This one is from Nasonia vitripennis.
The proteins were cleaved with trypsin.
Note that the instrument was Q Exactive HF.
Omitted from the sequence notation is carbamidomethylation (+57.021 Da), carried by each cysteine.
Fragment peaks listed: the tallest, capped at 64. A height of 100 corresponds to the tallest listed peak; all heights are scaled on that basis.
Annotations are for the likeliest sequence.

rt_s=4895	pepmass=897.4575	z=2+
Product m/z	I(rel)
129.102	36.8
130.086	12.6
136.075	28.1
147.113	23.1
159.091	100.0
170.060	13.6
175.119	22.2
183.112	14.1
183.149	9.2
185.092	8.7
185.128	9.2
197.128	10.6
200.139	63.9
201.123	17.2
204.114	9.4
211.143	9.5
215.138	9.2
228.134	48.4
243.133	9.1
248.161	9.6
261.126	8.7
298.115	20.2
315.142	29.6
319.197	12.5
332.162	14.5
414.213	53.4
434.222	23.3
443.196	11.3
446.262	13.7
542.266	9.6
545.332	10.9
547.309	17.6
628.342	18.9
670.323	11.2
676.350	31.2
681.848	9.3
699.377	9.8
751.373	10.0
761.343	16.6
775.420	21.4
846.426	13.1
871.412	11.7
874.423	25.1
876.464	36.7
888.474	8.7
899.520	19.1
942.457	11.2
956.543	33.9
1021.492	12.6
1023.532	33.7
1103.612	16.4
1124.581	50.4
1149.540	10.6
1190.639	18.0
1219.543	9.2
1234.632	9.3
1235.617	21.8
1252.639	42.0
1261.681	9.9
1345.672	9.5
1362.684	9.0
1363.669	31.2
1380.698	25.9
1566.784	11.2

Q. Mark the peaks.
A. 147.11 is y1 +K, 248.16 is y2 +T, 319.20 is y3 +A, 434.22 is y4 +D, 547.31 is y5 +I, 676.35 is y6 +E, 775.42 is y7 +V, 876.46 is y8 +T, 1023.53 is y9 +F, 1124.58 is y10 +T, 1252.64 is y11 +Q, 1380.70 is y12 +Q, 1566.78 is y13 +W, 228.13 is b2 +NL, 414.21 is b3 +W, 542.27 is b4 +Q, 670.32 is b5 +Q, 129.10 is y1-H2O, 130.09 is y1-NH3, 1234.63 is y11-H2O, 1235.62 is y11-NH3, 1362.68 is y12-H2O, 1363.67 is y12-NH3, 681.85 is y12-H2O++, 200.14 is a2, 183.11 is internal TV-H2O, 201.12 is internal TV, 215.14 is internal EI-CO, 243.13 is internal EI, 315.14 is internal WQ, 159.09 is immonium W

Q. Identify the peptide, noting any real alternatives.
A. {"NLWQQTFTVEIDATK": "confident, 99%"}

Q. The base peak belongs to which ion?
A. The ion immonium W accounts for m/z 159.091: the immonium ion of tryptophan.

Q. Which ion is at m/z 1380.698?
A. The peak at m/z 1380.698 is the ion y12, which here means the last 12 residues (QQTFTVEIDATK), charge 1+.